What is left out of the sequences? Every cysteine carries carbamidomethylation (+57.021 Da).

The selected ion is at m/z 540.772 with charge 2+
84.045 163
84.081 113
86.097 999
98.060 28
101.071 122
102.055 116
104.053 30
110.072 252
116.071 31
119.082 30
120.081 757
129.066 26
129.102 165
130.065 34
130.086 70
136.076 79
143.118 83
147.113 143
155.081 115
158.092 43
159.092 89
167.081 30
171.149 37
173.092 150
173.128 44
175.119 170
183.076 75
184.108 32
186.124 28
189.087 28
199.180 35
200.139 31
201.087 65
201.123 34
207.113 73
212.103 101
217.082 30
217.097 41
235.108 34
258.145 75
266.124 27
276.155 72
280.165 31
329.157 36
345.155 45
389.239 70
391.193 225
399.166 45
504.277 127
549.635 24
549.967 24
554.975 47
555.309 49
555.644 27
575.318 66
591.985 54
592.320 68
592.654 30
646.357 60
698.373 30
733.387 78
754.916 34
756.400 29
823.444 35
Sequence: EAFSAWLEK, 99%
Molecular formula: C51H73N11O15 | Theoretical neutral mass: 1079.5288 Da | Cleavages seen: 7 of 8 | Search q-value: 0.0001 | Source protein: DNA polymerase I (polA, B6EPK8) | Species: Aliivibrio salmonicida | Precursor neutral mass: 1079.529 Da | Order not fixed by the main ion series: E1-A2
Fragment matches:
84.045 163 imm. E-H2O
84.081 113 imm. K-NH3
86.097 999 imm. L/I
98.060 28 ?
101.071 122 ?
102.055 116 a1
104.053 30 ?
110.072 252 ?
116.071 31 ?
119.082 30 ?
120.081 757 imm. F
129.066 26 ?
129.102 165 y1-H2O
130.065 34 ?
130.086 70 y1-NH3
136.076 79 ?
143.118 83 ?
147.113 143 y1
155.081 115 ?
158.092 43 ?
159.092 89 imm. W
167.081 30 ?
171.149 37 ?
173.092 150 a2
173.128 44 ?
175.119 170 ?
183.076 75 b2-H2O
184.108 32 ?
186.124 28 ?
189.087 28 ?
199.180 35 ?
200.139 31 ?
201.087 65 b2
201.123 34 ?
207.113 73 internal FS-CO
212.103 101 ?
217.082 30 ?
217.097 41 internal FS-H2O
235.108 34 internal FS
258.145 75 y2-H2O
266.124 27 ?
276.155 72 y2
280.165 31 ?
329.157 36 ?
345.155 45 internal SAW
389.239 70 y3
391.193 225 ?
399.166 45 ?
504.277 127 ?
549.635 24 ?
549.967 24 ?
554.975 47 ?
555.309 49 ?
555.644 27 ?
575.318 66 y4
591.985 54 ?
592.320 68 ?
592.654 30 ?
646.357 60 y5
698.373 30 ?
733.387 78 y6
754.916 34 ?
756.400 29 ?
823.444 35 ?

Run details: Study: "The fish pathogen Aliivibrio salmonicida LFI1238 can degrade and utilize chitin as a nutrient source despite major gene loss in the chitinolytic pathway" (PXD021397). The material is from Aliivibrio salmonicida LFI1238. Sample conditions: strain: LFI1238; medium: minimal medium with 1% beta-chitin as sole carbon source; time: mid-exponential phase. Enzyme used for proteolysis: trypsin. How were the spectra acquired? On Q Exactive, using HCD.